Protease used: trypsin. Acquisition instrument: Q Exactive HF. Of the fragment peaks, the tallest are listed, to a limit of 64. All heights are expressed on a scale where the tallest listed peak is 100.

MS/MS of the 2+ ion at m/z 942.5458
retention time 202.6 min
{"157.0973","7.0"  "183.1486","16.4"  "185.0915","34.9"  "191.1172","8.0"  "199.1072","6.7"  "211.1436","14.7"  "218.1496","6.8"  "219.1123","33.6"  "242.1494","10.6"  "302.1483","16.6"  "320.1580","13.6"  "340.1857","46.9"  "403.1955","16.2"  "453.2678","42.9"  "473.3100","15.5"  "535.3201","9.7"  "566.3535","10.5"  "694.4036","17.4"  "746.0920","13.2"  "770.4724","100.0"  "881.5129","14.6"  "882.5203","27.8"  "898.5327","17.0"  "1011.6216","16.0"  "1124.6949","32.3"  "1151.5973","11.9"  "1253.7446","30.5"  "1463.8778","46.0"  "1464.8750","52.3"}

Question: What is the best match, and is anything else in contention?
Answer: FATTPLELLQPSIAALAK
Confidence: firm, 99%
Runners-up: none

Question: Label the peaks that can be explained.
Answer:
157.0973 → internal-PS-CO
183.1486 → internal-PL-CO
185.0915 → internal-PS
191.1172 → a2
199.1072 → internal-TP
211.1436 → internal-PL
218.1496 → y2
219.1123 → b2
242.1494 → internal-LQ
302.1483 → b3-H2O
320.1580 → b3
340.1857 → internal-PLE
403.1955 → b4-H2O
453.2678 → internal-PLEL
473.3100 → y5
566.3535 → internal-PLELL
770.4724 → y8
881.5129 → y9-NH3
898.5327 → y9
1011.6216 → y10
1124.6949 → y11
1253.7446 → y12
1463.8778 → y14
1464.8750 → y14 iso1